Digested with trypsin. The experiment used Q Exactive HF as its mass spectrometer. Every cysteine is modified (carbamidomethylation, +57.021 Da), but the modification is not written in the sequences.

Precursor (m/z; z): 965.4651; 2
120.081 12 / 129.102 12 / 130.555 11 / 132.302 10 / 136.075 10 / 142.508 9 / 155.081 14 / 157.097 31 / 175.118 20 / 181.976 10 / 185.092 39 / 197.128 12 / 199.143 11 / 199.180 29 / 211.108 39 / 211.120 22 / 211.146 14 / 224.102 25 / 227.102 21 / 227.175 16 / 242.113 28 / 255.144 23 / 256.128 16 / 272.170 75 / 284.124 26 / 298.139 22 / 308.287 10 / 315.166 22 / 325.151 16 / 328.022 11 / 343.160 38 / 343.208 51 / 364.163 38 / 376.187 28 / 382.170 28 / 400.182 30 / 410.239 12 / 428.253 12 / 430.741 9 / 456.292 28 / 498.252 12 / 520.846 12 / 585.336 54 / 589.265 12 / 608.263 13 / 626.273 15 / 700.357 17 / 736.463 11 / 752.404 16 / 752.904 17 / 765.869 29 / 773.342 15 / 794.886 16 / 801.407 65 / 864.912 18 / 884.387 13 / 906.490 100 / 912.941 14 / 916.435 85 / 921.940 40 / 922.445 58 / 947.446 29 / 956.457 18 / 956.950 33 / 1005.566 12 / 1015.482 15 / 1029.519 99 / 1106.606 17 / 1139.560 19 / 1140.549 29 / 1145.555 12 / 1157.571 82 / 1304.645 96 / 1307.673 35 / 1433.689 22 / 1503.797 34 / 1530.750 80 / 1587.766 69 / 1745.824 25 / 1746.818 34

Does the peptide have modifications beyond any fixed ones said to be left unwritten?
No, none.

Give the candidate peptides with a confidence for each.
SPGTGPEFQLDTDELAPR
P(correct): 99%

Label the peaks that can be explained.
y9 at 1029.519, y11 at 1304.645, y8 at 916.435, y10 at 1157.571, y13 at 1530.750, y2 at 272.170, y14 at 1587.766, y7 at 801.407, y17^2+ isotope at 922.445, y5 at 585.336, y3 at 343.208, y17^2+ at 921.940, b2 at 185.092, b4 at 343.160, y16 isotope at 1746.818, parent-NH3^2+ at 956.950, a2 at 157.097, b5 at 400.182, y10-NH3 at 1140.549, y13^2+ at 765.869, b3 at 242.113, y4 at 456.292, b5-H2O at 382.170, internal GPE at 284.124, b3-H2O at 224.102, y16 at 1745.824, y2-NH3 at 255.144, y12 at 1433.689, a4 at 315.166, internal PE at 227.102, y1 at 175.118, y10-H2O at 1139.560, parent-H2O^2+ at 956.457, y16-NH3^2+ at 864.912, y6 at 700.357, internal PGT at 256.128, b4-H2O at 325.151, b7 at 626.273, b8 at 773.342, internal PG at 155.081, y17-H2O^2+ at 912.941, b7-H2O at 608.263, imm(F) at 120.081